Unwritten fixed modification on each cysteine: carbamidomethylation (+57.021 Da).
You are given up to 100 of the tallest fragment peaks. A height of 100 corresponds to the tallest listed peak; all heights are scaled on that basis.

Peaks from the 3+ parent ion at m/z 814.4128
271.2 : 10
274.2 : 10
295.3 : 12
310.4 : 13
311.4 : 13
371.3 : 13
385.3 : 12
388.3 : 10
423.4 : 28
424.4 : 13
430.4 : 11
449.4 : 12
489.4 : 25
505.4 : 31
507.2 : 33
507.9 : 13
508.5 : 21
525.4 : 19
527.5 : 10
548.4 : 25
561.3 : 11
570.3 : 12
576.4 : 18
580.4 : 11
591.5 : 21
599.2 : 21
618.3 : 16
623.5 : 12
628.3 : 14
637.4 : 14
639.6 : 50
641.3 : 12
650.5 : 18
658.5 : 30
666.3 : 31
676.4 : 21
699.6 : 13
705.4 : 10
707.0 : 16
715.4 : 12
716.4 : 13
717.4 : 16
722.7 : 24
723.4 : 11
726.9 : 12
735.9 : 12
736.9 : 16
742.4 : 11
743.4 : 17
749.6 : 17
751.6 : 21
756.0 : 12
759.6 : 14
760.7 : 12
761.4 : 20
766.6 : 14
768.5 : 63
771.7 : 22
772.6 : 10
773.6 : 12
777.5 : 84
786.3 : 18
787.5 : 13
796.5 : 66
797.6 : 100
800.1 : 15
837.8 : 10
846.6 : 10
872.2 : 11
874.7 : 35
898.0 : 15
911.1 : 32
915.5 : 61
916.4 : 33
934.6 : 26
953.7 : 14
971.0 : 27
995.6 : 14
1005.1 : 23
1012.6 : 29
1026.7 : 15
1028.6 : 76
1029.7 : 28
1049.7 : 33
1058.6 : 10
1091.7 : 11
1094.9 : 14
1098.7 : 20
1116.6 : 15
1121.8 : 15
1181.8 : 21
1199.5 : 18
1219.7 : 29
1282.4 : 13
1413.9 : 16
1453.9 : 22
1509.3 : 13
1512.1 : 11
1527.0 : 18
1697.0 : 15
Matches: {"TSMLDGATPPVETIIFENTNYK": 0.90}
Chemical formula: C108H169N25O37S
Calculated monoisotopic mass: 2440.1832 Da
Order taken from the database: T1-L4, G6-A7, P9-I14, T19-N20, Y21-K22
Matched peaks:
* 310.4 = y2
* 525.4 = y4
* 639.6 = y5
* 768.5 = y6
* 915.5 = y7
* 1028.6 = y8
* 1005.1 = y18++
* 548.4 = b5
* 676.4 = b7
* 777.5 = b8
* 1413.9 = b14
* 1527.0 = b15
* 837.8 = b16++
* 1453.9 = y12-NH3
* 591.5 = b12-H2O++
* 874.7 = b9 or y15-H2O++
* 916.4 = y7 13C
* 1029.7 = y8 13C

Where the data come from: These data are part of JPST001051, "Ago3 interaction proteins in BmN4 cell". The sample derives from Bombyx mori. Sample details: strain: BmN4; material: cell lysate; extract: anti-Ago3 immunoprecipitate. Enzymatic digestion was performed using trypsin. These are CID spectra acquired on LTQ Orbitrap Velos. Low-resolution MS/MS; allow 0.5 m/z on fragment masses.